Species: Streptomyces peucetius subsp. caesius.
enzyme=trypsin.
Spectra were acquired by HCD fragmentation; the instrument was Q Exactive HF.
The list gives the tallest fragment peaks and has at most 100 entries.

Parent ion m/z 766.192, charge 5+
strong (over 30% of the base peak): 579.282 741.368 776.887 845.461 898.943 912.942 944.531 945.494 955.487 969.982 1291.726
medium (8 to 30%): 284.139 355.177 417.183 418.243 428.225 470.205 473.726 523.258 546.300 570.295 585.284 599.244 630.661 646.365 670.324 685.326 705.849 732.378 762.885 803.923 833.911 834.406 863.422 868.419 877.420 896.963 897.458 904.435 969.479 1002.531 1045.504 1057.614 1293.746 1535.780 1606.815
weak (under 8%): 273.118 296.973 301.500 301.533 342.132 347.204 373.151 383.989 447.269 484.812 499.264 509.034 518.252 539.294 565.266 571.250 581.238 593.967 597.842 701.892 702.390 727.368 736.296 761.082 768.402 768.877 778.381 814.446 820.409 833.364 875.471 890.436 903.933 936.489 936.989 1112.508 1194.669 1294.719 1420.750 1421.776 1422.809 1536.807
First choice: RAAEAADC(cam)AGRPLAAANSALPWADEPHLVLWQAATR
ID confidence: 0.99
Other candidates: none
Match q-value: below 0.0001 | Measured neutral mass: 3825.924 Da
Fragment annotation: 347.20 = y3 +ATR, 418.24 = y4 +A, 546.30 = y5 +Q, 732.38 = y6 +W, 845.46 = y7 +L, 944.53 = y8 +V, 1057.61 = y9 +L, 1194.67 = y10 +H, 597.84 = y10++, 1291.73 = y11 +P, 646.37 = y11++, 1420.75 = y12 +E, 1535.78 = y13 +D, 768.40 = y13++, 1606.82 = y14 +A, 803.92 = y14++, 896.96 = y15++ +W, 945.49 = y16++ +P, 630.66 = y16+++, 428.23 = b4, 499.26 = b5 +A, 570.30 = b6 +A, 685.33 = b7 +D, 565.27 = b11++, 670.32 = b13++ +PL, 705.85 = b14++ +A, 741.37 = b15++ +A, 776.89 = b16++ +A, 518.25 = b16+++, 833.91 = b17++ +N, 877.42 = b18++ +S, 585.28 = b18+++, 912.94 = b19++ +A, 969.48 = b20++ +L, 701.89 = y12-H2O++, 936.49 = y16-H2O++, 936.99 = y16-NH3++, 1112.51 = b11-NH3, 868.42 = b18-H2O++, 903.93 = b19-H2O++, 904.44 = b19-NH3++, 273.12 = internal ANS, 284.14 = internal PW, 342.13 = internal DEP, 355.18 = internal PWA, 373.15 = internal WAD, 447.27 = internal PHLV, 470.21 = internal PWAD, 599.24 = internal PWADE, 702.39 = y12-H2O++ isotope, 834.41 = b17++ isotope, 897.46 = y15++ isotope, 969.98 = b20++ isotope